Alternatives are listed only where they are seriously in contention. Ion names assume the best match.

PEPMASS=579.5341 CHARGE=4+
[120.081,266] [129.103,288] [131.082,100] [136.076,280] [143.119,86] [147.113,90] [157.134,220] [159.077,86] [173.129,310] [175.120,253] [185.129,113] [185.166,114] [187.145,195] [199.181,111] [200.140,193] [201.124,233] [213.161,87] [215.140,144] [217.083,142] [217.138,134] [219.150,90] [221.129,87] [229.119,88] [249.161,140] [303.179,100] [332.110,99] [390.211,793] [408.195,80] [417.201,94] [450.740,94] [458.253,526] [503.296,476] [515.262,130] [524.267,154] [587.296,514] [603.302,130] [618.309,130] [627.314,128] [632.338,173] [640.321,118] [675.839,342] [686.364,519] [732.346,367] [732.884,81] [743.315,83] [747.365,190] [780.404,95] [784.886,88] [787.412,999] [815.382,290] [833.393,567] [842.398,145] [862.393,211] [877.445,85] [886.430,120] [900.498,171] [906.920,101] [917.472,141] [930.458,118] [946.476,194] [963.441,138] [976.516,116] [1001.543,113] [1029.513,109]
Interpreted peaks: y1 +R at 175.120, y2 +Q at 303.179, y3 +S at 390.211, y4 +I at 503.296, y5 +E at 632.338, y6 +D at 747.365, y7 +D at 862.393, y8 +T at 963.441, b6 at 780.404, b11++ at 627.314, b14++ +VTD at 784.886, b15++ +D at 842.398, b16++ +E at 906.920, b11-H2O++ at 618.309, b15-H2O++ at 833.393, internal TDD at 332.110, internal ESLS at 417.201, Imm-F at 120.081
Proposed peptide: KFDNFKGESLSVTDDEISQR, secure, 99%
Theoretical neutral mass: 2314.1077 Da; Precursor error: -0.2 ppm; Bonds covered: 10 of 19; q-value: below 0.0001; Neutral mass: 2314.107 Da; Order not shown by the fragments: K1-K6, G7-S11
Probable co-eluting peptide: RFQNGETITVEPWR, 3+, precursor 578.30. Ions: y3 at 458.253, y4 at 587.296, b5 at 603.302, y5 at 686.364, b6 at 732.346, y6 at 787.412, y7 at 900.498, b8 at 946.476, y8 at 1001.543

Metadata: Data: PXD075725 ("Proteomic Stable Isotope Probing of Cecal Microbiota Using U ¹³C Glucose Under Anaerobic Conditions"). Recorded for this sample: organism: mouse cecal microbiota; treatment: 100% U-13C glucose labelling; medium: deoxygenated M9 medium with 0.3 g/L sodium thioglycolate; setting: anaerobic incubation. The digesting enzyme was trypsin. For these measurements the instrument was Orbitrap Fusion Lumos and fragmentation was done by HCD.